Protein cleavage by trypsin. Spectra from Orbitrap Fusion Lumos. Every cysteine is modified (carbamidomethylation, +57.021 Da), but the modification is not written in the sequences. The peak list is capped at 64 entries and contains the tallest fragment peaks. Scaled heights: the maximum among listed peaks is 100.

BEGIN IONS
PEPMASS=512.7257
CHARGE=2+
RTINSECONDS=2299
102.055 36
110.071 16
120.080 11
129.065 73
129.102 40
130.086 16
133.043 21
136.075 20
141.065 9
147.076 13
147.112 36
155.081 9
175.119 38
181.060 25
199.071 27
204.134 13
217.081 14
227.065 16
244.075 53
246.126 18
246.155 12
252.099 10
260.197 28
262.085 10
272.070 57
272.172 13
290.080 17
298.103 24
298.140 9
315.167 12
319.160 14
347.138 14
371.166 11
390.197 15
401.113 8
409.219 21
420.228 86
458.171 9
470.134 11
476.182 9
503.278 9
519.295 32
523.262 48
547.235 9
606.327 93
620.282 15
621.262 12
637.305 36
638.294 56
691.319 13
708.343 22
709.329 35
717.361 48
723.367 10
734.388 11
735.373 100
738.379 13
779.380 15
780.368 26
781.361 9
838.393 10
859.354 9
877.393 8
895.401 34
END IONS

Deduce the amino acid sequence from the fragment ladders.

The precursor sits at m/z 512.7257 with charge 2+, so the neutral mass is 1023.437 Da.

y series, read from the C-terminus, starting from water plus a proton (19.018):
y1 147.112: +128.094 = K
y2 260.197: +113.085 = L/I
y3 420.228: +160.031 = C(+57.02)
y4 519.295: +99.067 = V
y5 606.327: +87.032 = S
y6 735.373: +129.046 = E
y7 895.401: +160.028 = C(+57.02)
Intact peptide (MH+) less the final y ion: 129.04 = E

Assigned peptide ECESVCLK, theoretical mass 1023.437 Da. The ladders do not distinguish L from I.

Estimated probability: 99%
Annotation:
ion	m/z
a1	102.055
y1-H2O	129.102
y1-NH3	130.086
Imm-C(cam)	133.043
y1	147.112
y2	260.197
a2	262.085
b2-H2O	272.070
b2	290.080
internal SVC	347.138
b3-H2O	401.113
y3	420.228
internal CESV	476.182
y4	519.295
y5	606.327
y6-H2O	717.361
y6	735.373
y7-H2O	877.393
y7	895.401